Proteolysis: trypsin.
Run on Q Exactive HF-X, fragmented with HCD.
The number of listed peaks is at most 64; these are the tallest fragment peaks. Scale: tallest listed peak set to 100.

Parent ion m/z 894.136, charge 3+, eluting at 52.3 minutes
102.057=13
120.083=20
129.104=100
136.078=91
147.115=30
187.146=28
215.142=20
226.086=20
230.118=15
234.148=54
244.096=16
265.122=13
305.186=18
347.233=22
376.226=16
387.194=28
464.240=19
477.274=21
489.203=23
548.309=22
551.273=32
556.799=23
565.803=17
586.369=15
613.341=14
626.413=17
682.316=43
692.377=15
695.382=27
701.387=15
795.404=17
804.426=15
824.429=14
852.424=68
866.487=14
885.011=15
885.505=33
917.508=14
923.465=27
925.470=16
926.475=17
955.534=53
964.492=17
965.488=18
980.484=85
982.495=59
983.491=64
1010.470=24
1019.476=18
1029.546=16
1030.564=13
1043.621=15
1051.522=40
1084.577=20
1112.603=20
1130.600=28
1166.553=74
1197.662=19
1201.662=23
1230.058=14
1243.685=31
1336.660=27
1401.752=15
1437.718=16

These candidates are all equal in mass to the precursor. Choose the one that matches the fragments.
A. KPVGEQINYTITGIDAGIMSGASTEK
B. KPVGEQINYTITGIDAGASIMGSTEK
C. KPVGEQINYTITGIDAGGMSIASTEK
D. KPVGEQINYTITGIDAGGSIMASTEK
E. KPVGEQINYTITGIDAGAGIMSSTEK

E fits best. The matched b and y ions number 14 for A, 15 for B, 14 for C, 14 for D and 18 for E.

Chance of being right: 99%
Ions assigned: 147.115 is y1 | 464.240 is y4 | 551.273 is y5 | 682.316 is y6 | 795.404 is y7 | 852.424 is y8 | 923.465 is y9 | 980.484 is y10 | 1051.522 is y11 | 1166.553 is y12 | 1336.660 is y14 | 1437.718 is y15 | 866.487 is b8 | 1029.546 is b9 | 1130.600 is b10 | 565.803 is b10++ | 1243.685 is b11 | 1401.752 is b13 | 701.387 is b13++ | 129.104 is y1-H2O | 556.799 is b10-H2O++ | 613.341 is b11-H2O++ | 692.377 is b13-H2O++ | 187.146 is internal-TI-CO | 215.142 is internal-TI | 265.122 is internal-YT | 387.194 is internal-TGID | 102.057 is immonium E | 136.078 is immonium Y
Apparently also in the isolation window: ENSTDTATKEDGGKLPEFDYTSSLGTEFATAASK (4+, m/z 892.93): 234.148 is y2 | 244.096 is b2 | 305.186 is y3 | 376.226 is y4 | 477.274 is y5 | 548.309 is y6 | 695.382 is y7 | 824.429 is y8 | 925.470 is y9 | 982.495 is y10